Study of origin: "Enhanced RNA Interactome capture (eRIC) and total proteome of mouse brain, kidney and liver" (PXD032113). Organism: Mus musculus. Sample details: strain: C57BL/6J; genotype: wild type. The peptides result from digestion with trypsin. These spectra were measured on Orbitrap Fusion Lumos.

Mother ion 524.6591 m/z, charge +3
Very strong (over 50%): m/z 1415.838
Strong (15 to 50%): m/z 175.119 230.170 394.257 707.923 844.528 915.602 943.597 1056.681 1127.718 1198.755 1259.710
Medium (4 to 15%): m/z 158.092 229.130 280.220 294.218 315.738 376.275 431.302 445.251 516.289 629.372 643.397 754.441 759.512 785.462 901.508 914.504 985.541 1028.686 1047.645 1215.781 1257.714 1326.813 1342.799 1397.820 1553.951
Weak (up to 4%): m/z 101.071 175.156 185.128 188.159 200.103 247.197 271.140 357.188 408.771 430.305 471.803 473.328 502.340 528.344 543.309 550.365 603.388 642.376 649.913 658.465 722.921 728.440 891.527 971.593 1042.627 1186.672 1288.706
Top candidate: [TMT6plex]-K[TMT6plex]AEGVLAAQAR (99%)
Mods: a TMT 6/10/11-plex tag on the N-terminus and a TMT 6/10/11-plex tag on K1
Molecular formula: C63[13C]8H124N18[15N]2O19
Explained intensity: 54%
Bond coverage: 10 of 10
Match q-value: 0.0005
From protein: Laminin subunit beta-2 (Lamb2, Q61292)
Residues: 1721-1731
Protein's organism: Mus musculus
Observed mass: 1570.955 Da
Residues whose order the peaks leave open: none
Assigned peaks: 1056.681 = b6, 1127.718 = b7, 943.597 = b5, 915.602 = a5, 230.170 = tag ion, 1198.755 = b8, 844.528 = b4, 175.119 = y1, 394.257 = b3++, 785.462 = y8, 985.541 = y10, 629.372 = y6, 516.289 = y5, 759.512 = a3, 1326.813 = b9, 158.092 = y1-NH3, 914.504 = y9, 445.251 = y4, 294.218 = b1++, 1028.686 = a6, 229.130 = y2-NH3, 200.103 = int. AQ, 658.465 = b2, 185.128 = int. LA, 357.188 = y3-NH3, 101.071 = immonium Q, 271.140 = int. AAQ, 728.440 = y7